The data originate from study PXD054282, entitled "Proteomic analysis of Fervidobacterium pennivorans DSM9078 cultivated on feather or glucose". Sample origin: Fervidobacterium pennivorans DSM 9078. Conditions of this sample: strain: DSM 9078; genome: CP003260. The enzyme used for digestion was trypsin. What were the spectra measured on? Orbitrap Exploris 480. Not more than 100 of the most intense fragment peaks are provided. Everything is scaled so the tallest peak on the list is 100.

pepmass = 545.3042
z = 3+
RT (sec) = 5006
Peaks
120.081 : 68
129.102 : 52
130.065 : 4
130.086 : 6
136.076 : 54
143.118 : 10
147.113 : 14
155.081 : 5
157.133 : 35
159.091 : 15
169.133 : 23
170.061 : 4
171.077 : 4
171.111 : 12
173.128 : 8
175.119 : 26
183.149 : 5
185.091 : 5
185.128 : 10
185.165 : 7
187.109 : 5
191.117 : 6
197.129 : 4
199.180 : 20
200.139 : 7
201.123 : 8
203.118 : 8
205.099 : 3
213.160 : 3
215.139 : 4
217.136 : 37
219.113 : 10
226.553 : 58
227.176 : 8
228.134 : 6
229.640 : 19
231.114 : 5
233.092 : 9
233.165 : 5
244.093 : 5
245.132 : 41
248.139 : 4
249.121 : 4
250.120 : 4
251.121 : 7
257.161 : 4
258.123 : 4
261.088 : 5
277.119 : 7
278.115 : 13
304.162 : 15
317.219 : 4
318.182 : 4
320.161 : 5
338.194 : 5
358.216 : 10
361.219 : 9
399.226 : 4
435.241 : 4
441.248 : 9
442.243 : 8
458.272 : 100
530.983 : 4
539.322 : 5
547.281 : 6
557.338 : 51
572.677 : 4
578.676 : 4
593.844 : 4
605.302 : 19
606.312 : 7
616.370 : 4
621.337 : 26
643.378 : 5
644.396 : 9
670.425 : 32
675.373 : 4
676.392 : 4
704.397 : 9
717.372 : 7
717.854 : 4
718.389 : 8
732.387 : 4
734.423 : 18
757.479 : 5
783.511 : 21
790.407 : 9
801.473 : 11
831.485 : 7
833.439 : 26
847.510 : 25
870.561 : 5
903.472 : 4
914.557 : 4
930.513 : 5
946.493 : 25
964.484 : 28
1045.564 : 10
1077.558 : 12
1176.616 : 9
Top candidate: KSEVIFEMLVPSVR 99%
Mods: none | Precursor error: -0.1 ppm | Explained intensity: 32% | Protein: Phosphate transport system permease protein PstA (Ferpe_1796, H9UEA6) | Position in protein: 174-187 | Observed mass: 1632.891 Da
Fragment matches:
y4	458.272
Imm-F	120.081
b5	557.338
y6	670.425
b8	964.484
b7	833.439
y1	175.119
y4++	229.640
b9	1077.558
y7	801.473
y3	361.219
y4-NH3	441.248
b10	1176.616
b6	704.397
b5-H2O	539.322
y8	930.513
y2-NH3	257.161